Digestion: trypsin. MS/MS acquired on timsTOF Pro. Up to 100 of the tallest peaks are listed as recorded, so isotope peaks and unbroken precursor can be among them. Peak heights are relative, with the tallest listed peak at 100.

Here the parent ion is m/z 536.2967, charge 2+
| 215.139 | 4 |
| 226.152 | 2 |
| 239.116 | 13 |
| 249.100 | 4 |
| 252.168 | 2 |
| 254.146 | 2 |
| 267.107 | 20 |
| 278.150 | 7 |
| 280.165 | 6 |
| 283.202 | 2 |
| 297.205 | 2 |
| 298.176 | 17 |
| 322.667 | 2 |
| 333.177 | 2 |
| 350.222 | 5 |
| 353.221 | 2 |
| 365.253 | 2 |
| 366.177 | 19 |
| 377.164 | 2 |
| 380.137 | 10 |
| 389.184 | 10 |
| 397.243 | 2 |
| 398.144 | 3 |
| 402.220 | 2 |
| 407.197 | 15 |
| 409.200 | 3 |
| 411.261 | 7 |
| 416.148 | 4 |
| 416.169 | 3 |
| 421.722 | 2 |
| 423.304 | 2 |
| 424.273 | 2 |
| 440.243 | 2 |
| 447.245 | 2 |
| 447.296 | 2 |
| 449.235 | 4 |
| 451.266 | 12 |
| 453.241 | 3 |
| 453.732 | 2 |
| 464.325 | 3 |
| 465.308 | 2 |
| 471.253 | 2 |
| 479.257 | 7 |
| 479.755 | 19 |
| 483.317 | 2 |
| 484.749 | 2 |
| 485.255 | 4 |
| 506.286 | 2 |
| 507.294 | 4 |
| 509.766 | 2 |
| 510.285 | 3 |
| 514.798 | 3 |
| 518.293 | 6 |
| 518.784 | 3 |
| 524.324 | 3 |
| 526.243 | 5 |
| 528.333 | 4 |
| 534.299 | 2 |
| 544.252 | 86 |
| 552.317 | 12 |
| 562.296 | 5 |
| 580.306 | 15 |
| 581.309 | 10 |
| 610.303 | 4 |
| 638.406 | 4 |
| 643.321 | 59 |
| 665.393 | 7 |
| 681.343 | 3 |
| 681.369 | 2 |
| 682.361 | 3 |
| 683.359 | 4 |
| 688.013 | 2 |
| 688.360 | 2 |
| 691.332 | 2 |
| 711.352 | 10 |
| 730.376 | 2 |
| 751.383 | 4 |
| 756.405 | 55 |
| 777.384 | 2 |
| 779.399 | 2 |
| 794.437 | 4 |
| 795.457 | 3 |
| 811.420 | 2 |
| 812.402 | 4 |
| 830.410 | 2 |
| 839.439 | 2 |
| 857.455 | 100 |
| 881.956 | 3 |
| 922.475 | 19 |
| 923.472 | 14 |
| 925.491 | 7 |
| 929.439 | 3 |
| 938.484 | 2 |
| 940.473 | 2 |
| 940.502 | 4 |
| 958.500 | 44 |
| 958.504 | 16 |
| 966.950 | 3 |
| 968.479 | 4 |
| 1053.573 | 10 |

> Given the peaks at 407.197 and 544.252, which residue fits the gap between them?
Here the gap is 137.055, a match for histidine (H) with its residue mass of 137.059.

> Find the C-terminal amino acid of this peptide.
K, that is, lysine.

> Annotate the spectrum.
857.455 -> y7 | 544.252 -> y4 | 643.321 -> y5 | 756.405 -> y6 | 267.107 -> int(HE) | 479.755 -> y8 2+ | 366.177 -> int(VHE) | 298.176 -> b3-H2O | 958.504 -> y8 | 407.197 -> y3 | 451.266 -> int(TLVH) | 389.184 -> y3-H2O | 278.150 -> y2 | 411.261 -> b4-H2O | 925.491 -> b8 | 665.393 -> b6 | 479.257 -> int(LVHE) | 526.243 -> y4-H2O | 940.502 -> y8-H2O | 528.333 -> b5 | 249.100 -> int(HE-H2O) | 794.437 -> b7 | 215.139 -> b2 | 839.439 -> y7-H2O

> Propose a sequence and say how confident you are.
LTTLVHEMK 0.99